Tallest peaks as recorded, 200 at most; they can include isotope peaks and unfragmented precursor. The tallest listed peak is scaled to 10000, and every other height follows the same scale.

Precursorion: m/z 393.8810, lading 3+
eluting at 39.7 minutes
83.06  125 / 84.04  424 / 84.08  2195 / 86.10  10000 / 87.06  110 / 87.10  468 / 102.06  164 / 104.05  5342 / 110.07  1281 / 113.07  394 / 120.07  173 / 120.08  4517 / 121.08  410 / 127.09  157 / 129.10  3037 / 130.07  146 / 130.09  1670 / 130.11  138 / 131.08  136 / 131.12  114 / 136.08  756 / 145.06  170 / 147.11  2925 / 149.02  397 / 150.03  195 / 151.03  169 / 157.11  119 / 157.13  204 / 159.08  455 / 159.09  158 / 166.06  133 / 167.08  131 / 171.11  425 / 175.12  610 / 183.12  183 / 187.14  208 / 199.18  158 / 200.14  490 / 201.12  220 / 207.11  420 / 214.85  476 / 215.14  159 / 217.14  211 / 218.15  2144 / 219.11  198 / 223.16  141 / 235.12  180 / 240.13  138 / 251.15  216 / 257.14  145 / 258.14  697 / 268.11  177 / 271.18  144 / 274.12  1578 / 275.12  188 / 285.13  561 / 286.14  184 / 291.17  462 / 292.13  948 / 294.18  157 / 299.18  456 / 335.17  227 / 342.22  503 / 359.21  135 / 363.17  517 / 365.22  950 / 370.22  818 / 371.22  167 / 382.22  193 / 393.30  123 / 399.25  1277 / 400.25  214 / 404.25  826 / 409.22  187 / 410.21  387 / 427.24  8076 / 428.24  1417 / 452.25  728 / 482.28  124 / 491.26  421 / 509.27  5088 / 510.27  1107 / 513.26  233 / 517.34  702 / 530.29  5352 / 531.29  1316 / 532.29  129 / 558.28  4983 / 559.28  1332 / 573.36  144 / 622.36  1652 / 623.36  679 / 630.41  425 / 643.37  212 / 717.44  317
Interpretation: RAAAGMLGSFAK - firm
Modifications: none
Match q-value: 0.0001
Protein match: Phosphatase PP2A regulatory subunit A/Splicing factor 3B subunit 1-like HEAT repeat domain-containing protein (DPMN_058194, A0A9D4C1Q3)
Location: 225-236
Species: Dreissena polymorpha
Neutral mass: 1178.621 Da
Marked peaks: 86.10 is L/I immonium | 427.24 is b5 | 530.29 is a6 | 104.05 is M immonium | 509.27 is y5 | 558.28 is b6 | 120.08 is F immonium | 129.10 is y1-H2O | 147.11 is y1 | 84.08 is K-NH3 immonium | 218.15 is y2 | 130.09 is y1-NH3 | 622.36 is y6 | 274.12 is int GSF-H2O | 428.24 is b5 iso1 | 559.28 is b6 iso1 | 531.29 is a6 iso1 | 399.25 is a5 | 510.27 is y5 iso1 | 365.22 is y3 | 292.13 is int GSF | 370.22 is b4 | 452.25 is y4 | 258.14 is int LGS | 623.36 is y6 iso1 | 363.17 is int GSFA | 342.22 is a4 | 200.14 is y2-H2O | 87.10 is L/I immonium iso1 | 299.18 is b3 | 171.11 is int LG | 491.26 is y5-H2O | 121.08 is F immonium iso1 | 410.21 is b5-NH3 | 201.12 is y2-NH3 | 400.25 is a5 iso1 | 219.11 is int FA | 275.12 is int GSF-H2O iso1 | 145.06 is int GS | 371.22 is b4 iso1 | 271.18 is a3 | 130.11 is y1-H2O iso1 | 240.13 is int LGS-H2O

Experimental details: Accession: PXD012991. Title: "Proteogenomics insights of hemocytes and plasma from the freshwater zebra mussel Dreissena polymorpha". Sample from Dreissena polymorpha. Digest: trypsin. Instrument of acquisition: Q Exactive.